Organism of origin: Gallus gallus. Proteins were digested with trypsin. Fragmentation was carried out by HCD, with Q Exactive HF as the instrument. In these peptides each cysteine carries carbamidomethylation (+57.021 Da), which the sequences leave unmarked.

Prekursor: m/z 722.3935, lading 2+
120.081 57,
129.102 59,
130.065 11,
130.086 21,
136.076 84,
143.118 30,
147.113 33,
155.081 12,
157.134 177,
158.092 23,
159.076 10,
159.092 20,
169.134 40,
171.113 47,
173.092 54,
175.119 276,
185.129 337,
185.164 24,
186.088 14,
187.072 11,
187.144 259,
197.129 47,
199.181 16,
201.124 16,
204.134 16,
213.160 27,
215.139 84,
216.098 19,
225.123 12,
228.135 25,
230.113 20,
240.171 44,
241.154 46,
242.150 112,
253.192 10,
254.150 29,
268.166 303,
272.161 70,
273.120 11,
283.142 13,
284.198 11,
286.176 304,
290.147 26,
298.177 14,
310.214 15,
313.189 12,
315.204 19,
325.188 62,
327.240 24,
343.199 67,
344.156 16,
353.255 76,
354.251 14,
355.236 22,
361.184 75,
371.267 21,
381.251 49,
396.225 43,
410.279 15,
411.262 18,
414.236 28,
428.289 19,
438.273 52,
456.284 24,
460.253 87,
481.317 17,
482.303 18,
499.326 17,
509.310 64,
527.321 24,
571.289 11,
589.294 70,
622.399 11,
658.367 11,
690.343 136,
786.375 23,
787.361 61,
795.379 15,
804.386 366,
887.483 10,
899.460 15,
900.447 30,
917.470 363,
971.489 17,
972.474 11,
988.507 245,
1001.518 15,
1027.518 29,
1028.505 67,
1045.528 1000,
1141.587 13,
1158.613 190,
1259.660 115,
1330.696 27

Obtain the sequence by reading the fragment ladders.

The neutral mass of the precursor (m/z 722.3935, 2+) is 1442.772 Da.

y ladder as read from the C-terminus, with water plus a proton (19.018) as the base:
y1 175.119: +156.101 = R
y2 290.147: +115.028 = D
y3 361.184: +71.037 = A
y4 460.253: +99.069 = V
y5 589.294: +129.041 = E
y6 690.343: +101.049 = T
y7 804.386: +114.043 = N
y8 917.470: +113.084 = L/I
y9 988.507: +71.037 = A
y10 1045.528: +57.021 = G
y11 1158.613: +113.085 = L/I
y12 1259.660: +101.047 = T
y13 1330.696: +71.036 = A
Step from the final y ion to the whole peptide (MH+): 113.08 = L/I

b ladder, starting at 1.007 for a proton, read from the N-terminus:
b2 185.129: +184.122 = a gap that may be A + L/I (this step gives no order)
b3 286.176: +101.047 = T
b5 456.284: +170.108 = a gap that may be A + V, or G + L/I (this step gives no order)
b6 527.321: +71.037 = A

The matching sequence is LATLGALNTEVADR, which has a calculated mass of 1442.773 Da. The steps do not tell L from I, so the letters chosen there are not shown by the ladders.

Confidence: 99%
Identified fragments:
- y10, 1045.528
- y7, 804.386
- y8, 917.470
- b2, 185.129
- b3, 286.176
- b3-H2O, 268.166
- y1, 175.119
- int TL-CO, 187.144
- y9, 988.507
- y11, 1158.613
- a2, 157.134
- y6, 690.343
- y12, 1259.660
- int LGA, 242.150
- y4, 460.253
- int TL, 215.139
- y3, 361.184
- int TLG, 272.161
- y5, 589.294
- y10-NH3, 1028.505
- int ATLG, 343.199
- b6-H2O, 509.310
- y7-NH3, 787.361
- int AT, 173.092
- b5-H2O, 438.273
- b4-H2O, 381.251
- int TL-H2O, 197.129
- int LG, 171.113
- int LG-CO, 143.118
- y8-NH3, 900.447
- int TLG-H2O, 254.150
- y10-H2O, 1027.518
- y13, 1330.696
- y2, 290.147
- int LN, 228.135
- b5, 456.284
- b6, 527.321
- y1-NH3, 158.092
- y7-H2O, 786.375
- int LGAL, 355.236
- a5, 428.289
- int NT, 216.098
- a6, 499.326
- y9-NH3, 971.489
- y3-NH3, 344.156
- y8-H2O, 899.460
- y11-NH3, 1141.587
- int AT-H2O, 155.081
- y5-H2O, 571.289
- y2-NH3, 273.120
- int AD, 187.072
- int AD-CO, 159.076